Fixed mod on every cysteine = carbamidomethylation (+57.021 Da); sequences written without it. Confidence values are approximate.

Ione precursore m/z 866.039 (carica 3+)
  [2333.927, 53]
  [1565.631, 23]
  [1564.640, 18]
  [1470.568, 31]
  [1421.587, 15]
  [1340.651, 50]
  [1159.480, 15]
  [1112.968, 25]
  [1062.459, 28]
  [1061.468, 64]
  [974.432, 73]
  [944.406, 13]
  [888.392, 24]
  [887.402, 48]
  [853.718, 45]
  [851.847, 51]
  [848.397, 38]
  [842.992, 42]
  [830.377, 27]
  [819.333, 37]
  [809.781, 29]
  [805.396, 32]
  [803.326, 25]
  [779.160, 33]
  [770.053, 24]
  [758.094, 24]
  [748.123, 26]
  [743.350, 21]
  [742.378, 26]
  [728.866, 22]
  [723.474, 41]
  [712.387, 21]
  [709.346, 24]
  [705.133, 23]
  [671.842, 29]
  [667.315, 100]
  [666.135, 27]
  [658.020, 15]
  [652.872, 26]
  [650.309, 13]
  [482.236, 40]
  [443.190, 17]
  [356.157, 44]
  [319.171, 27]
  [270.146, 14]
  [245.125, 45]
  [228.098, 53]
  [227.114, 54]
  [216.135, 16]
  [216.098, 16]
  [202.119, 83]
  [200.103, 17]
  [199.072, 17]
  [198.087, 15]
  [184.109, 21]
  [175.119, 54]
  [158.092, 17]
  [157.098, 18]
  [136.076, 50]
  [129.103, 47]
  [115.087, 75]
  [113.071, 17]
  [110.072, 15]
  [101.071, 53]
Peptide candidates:
  SR[Deamidated]QSSYGQHGSGSSQSSGYGQYGSR (55%)
  SRQSSYGQHGSGSSQ[Deamidated]SSGYGQYGSR (30%)
  none of these (15%)
Protein: Filaggrin-2 (FLG2, Q5D862)
Protein's organism: Homo sapiens
Explained peaks (top candidate): imm. Q = 101.071 | imm. H = 110.072 | imm. Y = 136.076 | y1-NH3 = 158.092 | y1 = 175.119 | b2-H2O = 227.114 | b2-NH3 = 228.098 | b2 = 245.125 | y3 = 319.171 | b3-NH3 = 356.157 | b4-NH3 = 443.190 | y4 = 482.236 | y6 = 667.315 | b16-NH3²⁺ = 803.326 | y7 = 830.377 | y8 = 887.402 | y9 = 974.432 | y10 = 1061.468 | b11-NH3 = 1159.480 | y16 = 1564.640 | y16 iso1 = 1565.631

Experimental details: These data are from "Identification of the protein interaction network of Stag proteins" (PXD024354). The sample is from Homo sapiens. Sample conditions: strain: HCT116 RAD21-mAID-mClover OsTIR1; material: chromatin-bound protein immunoprecipitate. Cleaved with trypsin. The instrument used was Q Exactive. Multiply charged fragments may be listed at their singly charged m/z, since the data were charge-deconvoluted.